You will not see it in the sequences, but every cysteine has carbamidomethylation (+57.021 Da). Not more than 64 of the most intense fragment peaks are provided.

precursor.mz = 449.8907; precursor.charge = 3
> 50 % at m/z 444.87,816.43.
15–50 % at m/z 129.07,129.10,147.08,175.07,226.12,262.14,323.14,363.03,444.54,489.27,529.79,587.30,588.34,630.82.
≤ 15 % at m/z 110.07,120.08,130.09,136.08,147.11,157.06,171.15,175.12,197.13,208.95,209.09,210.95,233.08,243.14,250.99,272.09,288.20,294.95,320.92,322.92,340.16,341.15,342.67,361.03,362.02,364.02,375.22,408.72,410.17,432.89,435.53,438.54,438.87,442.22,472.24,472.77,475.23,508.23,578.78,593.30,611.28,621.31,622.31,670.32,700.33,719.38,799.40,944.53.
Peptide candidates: {"SSDNKPMVNLDK": "99%"}
Monoisotopic mass: 1346.6500 Da | Source protein: SAP domain-containing ribonucleoprotein (SARNP, P82979) | Location: 138-149 | Precursor neutral mass: 1346.650 Da | Residues whose order the peaks leave open: none
Fragment ions: 147.11: y1 | 262.14: y2 | 375.22: y3 | 489.27: y4 | 588.34: y5 | 719.38: y6 | 816.43: y7 | 408.72: y7++ | 944.53: y8 | 472.77: y8++ | 529.79: y9++ | 587.30: y10++ | 630.82: y11++ | 175.07: b2 | 129.10: y1-H2O | 130.09: y1-NH3 | 472.24: y4-NH3 | 799.40: y7-NH3 | 578.78: y10-NH3++ | 622.31: y11-NH3++ | 157.06: b2-H2O | 272.09: b3-H2O | 611.28: b6-H2O | 147.08: a2 | 243.14: internal NK | 442.22: internal PMVN

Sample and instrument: The sample comes from Homo sapiens. Fragmentation = HCD.